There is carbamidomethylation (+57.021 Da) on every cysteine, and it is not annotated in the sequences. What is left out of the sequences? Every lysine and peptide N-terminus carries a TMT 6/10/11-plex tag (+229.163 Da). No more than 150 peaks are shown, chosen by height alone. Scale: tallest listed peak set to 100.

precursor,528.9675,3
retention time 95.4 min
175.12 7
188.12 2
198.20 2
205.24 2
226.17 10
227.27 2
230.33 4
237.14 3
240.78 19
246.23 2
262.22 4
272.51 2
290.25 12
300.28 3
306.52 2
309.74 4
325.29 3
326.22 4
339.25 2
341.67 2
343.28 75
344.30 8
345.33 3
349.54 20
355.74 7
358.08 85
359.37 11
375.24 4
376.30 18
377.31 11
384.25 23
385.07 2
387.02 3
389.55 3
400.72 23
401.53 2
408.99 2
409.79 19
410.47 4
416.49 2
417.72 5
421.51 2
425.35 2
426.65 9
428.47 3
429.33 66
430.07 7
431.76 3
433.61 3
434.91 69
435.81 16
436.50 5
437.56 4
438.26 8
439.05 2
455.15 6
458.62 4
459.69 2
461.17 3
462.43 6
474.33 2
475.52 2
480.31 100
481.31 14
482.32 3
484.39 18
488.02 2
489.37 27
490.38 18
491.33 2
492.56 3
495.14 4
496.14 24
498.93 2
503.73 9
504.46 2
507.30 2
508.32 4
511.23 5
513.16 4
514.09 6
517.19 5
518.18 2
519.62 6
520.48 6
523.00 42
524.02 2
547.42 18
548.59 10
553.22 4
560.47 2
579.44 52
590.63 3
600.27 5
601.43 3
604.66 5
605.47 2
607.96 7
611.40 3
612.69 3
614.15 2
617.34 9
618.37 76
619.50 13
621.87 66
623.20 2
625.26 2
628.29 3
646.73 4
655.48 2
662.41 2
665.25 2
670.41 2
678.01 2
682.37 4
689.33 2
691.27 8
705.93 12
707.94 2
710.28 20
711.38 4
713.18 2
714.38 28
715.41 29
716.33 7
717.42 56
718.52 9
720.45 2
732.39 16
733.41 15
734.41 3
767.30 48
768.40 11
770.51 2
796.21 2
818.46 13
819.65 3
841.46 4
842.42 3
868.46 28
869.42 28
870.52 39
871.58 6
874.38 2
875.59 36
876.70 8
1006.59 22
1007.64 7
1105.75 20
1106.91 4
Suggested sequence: FGLAVTGMVHPAR, confident, 98%
Chemical formula: C69[13C]4H118N19[15N]O17S
Mass error: -0.1 ppm
Share of listed intensity explained: 58%
Backbone bonds with an ion: 10 of 12
Observed mass: 1583.881 Da
Order taken from the database: F1-L3
Explained peaks: 175.12: y1+, 246.23: y2+, 343.28: y3+, 480.31: y4+, 240.78: y4++, 579.44: y5+, 710.28: y6+, 355.74: y6++, 767.30: y7+, 384.25: y7++, 868.46: y8+, 434.91: y8++, 484.39: y9++, 547.42: b3+, 618.37: b4+, 717.42: b5+, 359.37: b5++, 818.46: b6+, 409.79: b6++, 875.59: b7+, 1006.59: b8+, 503.73: b8++, 1105.75: b9+, 621.87: b10++, 705.93: b12++, 429.33: b7-H2O++, 290.25: y5++ or y8+++, 523.00: p-H2O+++, 481.31: y4+ 13C, 619.50: b4+ 13C, 711.38: y6+ 13C, 718.52: b5+ 13C, 768.40: y7+ 13C, 819.65: b6+ 13C, 876.70: b7+ 13C, 1007.64: b8+ 13C, 1106.91: b9+ 13C

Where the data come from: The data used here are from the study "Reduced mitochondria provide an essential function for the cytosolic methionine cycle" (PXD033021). This sample is of Paratrimastix pyriformis origin. Recorded for this sample: material: cells; tmt channels: differential centrifugation subcellular fractions (LOPIT). Digestion of the proteins employed trypsin. Measured on Orbitrap Fusion (CID). Fragment tolerance: 0.5 m/z.